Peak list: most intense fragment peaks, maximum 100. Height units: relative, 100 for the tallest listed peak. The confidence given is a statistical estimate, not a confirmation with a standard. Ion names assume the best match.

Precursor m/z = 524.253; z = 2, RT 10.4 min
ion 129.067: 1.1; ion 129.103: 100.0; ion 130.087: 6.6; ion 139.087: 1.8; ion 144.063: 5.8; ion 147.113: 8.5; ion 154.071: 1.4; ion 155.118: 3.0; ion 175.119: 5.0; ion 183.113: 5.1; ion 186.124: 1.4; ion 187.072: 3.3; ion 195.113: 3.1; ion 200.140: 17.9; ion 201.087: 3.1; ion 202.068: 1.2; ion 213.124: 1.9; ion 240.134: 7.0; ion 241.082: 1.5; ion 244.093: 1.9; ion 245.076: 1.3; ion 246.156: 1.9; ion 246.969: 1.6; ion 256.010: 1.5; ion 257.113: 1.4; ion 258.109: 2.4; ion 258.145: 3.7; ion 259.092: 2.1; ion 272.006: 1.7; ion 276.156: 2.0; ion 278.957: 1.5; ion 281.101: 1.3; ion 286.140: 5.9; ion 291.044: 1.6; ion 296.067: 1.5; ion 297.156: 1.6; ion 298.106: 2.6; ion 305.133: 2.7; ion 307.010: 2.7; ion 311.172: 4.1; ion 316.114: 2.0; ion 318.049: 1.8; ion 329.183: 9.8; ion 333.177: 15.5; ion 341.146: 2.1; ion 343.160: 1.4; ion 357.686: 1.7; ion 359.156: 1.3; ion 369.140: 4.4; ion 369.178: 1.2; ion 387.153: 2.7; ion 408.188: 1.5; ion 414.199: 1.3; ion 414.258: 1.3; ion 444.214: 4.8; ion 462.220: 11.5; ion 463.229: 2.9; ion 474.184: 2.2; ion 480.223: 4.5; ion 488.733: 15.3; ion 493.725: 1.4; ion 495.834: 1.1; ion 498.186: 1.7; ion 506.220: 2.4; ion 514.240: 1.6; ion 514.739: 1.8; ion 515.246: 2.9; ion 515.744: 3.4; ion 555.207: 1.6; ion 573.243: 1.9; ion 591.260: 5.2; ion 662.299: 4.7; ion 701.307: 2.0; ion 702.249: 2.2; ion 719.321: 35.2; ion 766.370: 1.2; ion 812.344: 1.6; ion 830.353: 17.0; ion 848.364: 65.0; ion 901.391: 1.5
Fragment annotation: 147.113 y1 | 276.156 y2 | 333.177 y3 | 462.220 y4 | 591.260 y5 | 662.299 y6 | 719.321 y7 | 848.364 y8 | 488.733 y9^2 | 200.140 b2 | 329.183 b3 | 901.391 b9 | 129.103 y1-18 | 130.087 y1-17 | 258.145 y2-18 | 444.214 y4-18 | 701.307 y7-18 | 830.353 y8-18 | 480.223 y9-17^2 | 183.113 b2-17 | 311.172 b3-18 | 369.178 b4-17 | 515.246 prec-18^2 | 129.067 internal GA | 187.072 internal EG | 201.087 internal AE | 241.082 internal EE-18 | 258.109 internal EGA | 259.092 internal EE | 298.106 internal EEG-18 | 316.114 internal EEG | 387.153 internal EGAE | 515.744 prec-18^2+i
Best match: AKEGAEEGEK
Reliability: very strong, 99%
Modifications: none; Chemical formula: C42H70N12O19; Calculated monoisotopic mass: 1046.4880 Da; Explained intensity: 78%; Backbone bonds with an ion: 9 of 9; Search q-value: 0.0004; Species: Homo sapiens; Observed mass: 1046.491 Da; Order taken from the database: none

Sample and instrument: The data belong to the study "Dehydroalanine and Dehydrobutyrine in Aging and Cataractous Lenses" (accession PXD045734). Taxon: Homo sapiens. Sample details: material: lens fiber cells; extract: urea-insoluble fraction. Protein cleavage by trypsin. Mass spectrometer Q Exactive, fragmentation HCD.